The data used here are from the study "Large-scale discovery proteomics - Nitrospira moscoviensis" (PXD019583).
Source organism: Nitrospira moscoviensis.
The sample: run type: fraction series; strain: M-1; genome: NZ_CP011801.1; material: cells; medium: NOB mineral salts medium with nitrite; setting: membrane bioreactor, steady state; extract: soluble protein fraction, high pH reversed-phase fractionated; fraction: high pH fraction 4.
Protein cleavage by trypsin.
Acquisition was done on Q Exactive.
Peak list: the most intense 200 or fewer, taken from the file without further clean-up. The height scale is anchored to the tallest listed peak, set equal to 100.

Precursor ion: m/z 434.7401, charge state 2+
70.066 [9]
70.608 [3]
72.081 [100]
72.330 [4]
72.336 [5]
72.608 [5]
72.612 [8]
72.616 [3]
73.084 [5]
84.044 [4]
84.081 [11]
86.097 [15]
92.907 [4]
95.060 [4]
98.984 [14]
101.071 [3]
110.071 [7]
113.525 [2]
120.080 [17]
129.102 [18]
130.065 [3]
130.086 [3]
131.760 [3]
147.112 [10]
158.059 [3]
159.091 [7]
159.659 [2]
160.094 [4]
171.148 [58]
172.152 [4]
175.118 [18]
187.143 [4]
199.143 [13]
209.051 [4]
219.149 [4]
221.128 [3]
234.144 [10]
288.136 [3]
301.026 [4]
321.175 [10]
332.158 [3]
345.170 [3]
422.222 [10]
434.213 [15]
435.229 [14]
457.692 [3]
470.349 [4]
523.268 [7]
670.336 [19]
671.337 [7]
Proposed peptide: VVFTTSSK
Estimated confidence: 0.99
PTMs: none
Elemental formula: C39H65N9O13
Calculated monoisotopic mass: 867.4702 Da
Mass error: -5.2 ppm
Explained intensity: 60%
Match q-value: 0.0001
Source protein: Uncharacterized protein (NITMOv2_3807, A0A0K2GHT8)
Organism: Nitrospira moscoviensis
Observed mass: 867.466 Da
Order not shown by the fragments: none
Fragment ions: 147.112 -> y1, 234.144 -> y2, 321.175 -> y3, 422.222 -> y4, 523.268 -> y5, 670.336 -> y6, 199.143 -> b2, 129.102 -> y1-18, 130.086 -> y1-17, 171.148 -> a2, 72.081 -> imm V, 84.081 -> imm K-17, 120.080 -> imm F, 172.152 -> a2 isotope, 671.337 -> y6 isotope